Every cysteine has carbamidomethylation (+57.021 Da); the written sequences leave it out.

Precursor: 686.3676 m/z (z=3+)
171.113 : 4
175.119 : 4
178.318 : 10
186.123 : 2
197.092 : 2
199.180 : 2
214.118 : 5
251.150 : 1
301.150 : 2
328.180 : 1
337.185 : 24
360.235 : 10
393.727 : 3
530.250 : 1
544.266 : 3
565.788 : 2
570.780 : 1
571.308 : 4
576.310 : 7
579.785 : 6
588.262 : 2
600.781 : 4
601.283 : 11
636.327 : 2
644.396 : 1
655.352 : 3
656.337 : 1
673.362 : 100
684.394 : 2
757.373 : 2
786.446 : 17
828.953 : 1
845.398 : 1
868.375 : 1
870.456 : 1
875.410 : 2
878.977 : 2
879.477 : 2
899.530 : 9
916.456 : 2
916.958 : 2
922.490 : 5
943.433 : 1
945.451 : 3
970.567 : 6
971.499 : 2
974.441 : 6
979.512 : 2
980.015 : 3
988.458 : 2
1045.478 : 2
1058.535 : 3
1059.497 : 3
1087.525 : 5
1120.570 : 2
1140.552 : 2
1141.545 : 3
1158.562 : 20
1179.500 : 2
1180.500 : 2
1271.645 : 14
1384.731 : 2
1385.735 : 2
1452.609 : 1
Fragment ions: 175.119 y1, 186.123 a2, 197.092 b2-NH3, 214.118 b2, 301.150 b3, 328.180 y6-H2O^2+, 337.185 y6^2+, 360.235 y3, 393.727 y7^2+, 544.266 b10^2+, 570.780 b11-H2O^2+, 576.310 y5, 579.785 b11^2+, 588.262 b6, 636.327 b12^2+, 655.352 y6-H2O, 656.337 y6-NH3, 673.362 y6, 786.446 y7, 845.398 b8, 870.456 y16-NH3^2+, 878.977 y16^2+, 879.477 y16^2+ M+1, 899.530 y8, 922.490 y17^2+, 970.567 y9, 974.441 b9, 979.512 y18^2+, 980.015 y18^2+ M+1, 1087.525 b10, 1140.552 b11-H2O, 1141.545 b11-NH3, 1158.562 b11, 1271.645 b12, 1384.731 b13, 1385.735 b13 M+1
First choice: VNSTGEKEELALLPTDGKR (confident, 99%)
Modifications: none | Chemical formula: C87H149N25O32 | Precursor error: +0.4 ppm | Bond coverage: 13 of 18 | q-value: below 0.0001 | Precursor neutral mass: 2056.081 Da | Residues whose order the peaks leave open: T4-E6, K7-E8, T15-D16, G17-K18

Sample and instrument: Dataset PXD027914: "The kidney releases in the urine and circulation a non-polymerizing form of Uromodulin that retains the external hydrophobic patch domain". Experimental condition: organism: Homo sapiens; method: Orbitrap Fusion Lumos, trypsin digest, EThcD. The peptides result from digestion with trypsin. Fragmentation mode: HCD.